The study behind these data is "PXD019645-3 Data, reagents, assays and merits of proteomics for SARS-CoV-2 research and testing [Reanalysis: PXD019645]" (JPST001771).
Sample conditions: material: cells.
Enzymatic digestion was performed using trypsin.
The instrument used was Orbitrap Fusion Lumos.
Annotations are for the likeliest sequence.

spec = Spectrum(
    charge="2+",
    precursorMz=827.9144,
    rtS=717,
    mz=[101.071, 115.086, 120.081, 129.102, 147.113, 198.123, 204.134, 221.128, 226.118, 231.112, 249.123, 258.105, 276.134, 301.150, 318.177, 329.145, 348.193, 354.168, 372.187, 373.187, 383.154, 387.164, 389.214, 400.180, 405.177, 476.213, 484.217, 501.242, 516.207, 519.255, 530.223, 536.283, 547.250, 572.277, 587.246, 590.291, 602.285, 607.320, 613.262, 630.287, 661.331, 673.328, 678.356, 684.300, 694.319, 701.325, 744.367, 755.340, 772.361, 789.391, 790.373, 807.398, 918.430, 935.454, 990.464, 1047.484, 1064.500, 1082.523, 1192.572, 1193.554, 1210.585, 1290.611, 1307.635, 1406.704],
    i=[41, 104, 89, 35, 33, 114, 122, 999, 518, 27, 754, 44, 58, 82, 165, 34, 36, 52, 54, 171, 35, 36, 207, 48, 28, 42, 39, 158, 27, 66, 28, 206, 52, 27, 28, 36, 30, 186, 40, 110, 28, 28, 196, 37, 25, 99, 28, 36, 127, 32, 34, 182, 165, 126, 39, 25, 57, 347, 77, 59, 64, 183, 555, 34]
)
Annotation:
* 101.07 = imm(Q)
* 120.08 = imm(F)
* 129.10 = y1-H2O
* 147.11 = y1
* 198.12 = internal PQ-CO
* 204.13 = y2
* 221.13 = a2
* 226.12 = internal PQ
* 231.11 = b2-H2O
* 249.12 = b2
* 276.13 = internal QF
* 301.15 = y3-NH3
* 318.18 = y3
* 329.15 = internal QEA
* 348.19 = b3
* 372.19 = y4-NH3
* 373.19 = internal PQF
* 387.16 = internal FQE-H2O
* 389.21 = y4
* 400.18 = internal QEAA
* 405.18 = internal FQE
* 476.21 = internal FQEA
* 501.24 = internal PQFQ
* 519.26 = y5-NH3
* 536.28 = y5
* 590.29 = y6-NH3
* 607.32 = y6
* 630.29 = internal PQFQE
* 661.33 = y7-NH3
* 678.36 = y7
* 701.33 = internal PQFQEA
* 789.39 = y8-H2O
* 790.37 = y8-NH3
* 807.40 = y8
* 918.43 = y9-NH3
* 935.45 = y9
* 1082.52 = y10
* 1192.57 = y11-H2O
* 1193.55 = y11-NH3
* 1210.59 = y11
* 1290.61 = y12-NH3
* 1307.64 = y12
* 1406.70 = y13
Best match: TFVPQFQEAAFANGK
Reliability: very strong
Chemical formula: C77H111N19O22
Share of listed intensity explained: 88%
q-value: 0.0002